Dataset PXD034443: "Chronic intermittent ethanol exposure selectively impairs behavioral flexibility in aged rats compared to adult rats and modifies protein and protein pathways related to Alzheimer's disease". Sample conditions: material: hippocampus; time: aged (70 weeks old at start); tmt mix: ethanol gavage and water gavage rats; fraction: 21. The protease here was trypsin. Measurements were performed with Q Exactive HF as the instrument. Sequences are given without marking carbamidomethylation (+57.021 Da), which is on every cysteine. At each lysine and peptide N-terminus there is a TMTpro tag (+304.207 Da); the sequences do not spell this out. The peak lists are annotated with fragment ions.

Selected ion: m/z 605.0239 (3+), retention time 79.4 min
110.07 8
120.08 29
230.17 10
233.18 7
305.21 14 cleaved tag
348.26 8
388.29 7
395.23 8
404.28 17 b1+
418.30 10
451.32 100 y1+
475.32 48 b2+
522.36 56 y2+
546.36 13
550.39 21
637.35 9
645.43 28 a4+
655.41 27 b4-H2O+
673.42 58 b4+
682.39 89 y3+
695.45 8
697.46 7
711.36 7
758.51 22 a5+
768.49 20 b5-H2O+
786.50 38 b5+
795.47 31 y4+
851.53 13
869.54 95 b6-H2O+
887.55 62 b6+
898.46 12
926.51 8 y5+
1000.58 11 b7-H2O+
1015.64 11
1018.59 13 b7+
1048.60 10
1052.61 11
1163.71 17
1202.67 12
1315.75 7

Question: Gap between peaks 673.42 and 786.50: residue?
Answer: That is a gap of 113.08, so it matches leucine or isoleucine (L/I) (residue mass 113.08).

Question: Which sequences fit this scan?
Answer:
1. VAPTLTMLCAK (0.99)

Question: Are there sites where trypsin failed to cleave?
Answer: No, none.

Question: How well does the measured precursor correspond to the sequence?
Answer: Calculated m/z: 605.0239; error: 0.0 ppm.

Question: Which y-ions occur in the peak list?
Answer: y1, y2, y3, y4 and y5.

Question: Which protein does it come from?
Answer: Leucine-rich repeat and fibronectin type III domain-containing protein 1 (Lrfn1, P0C7J6), residues 43 to 53; it is shared, with other genes numbering 1.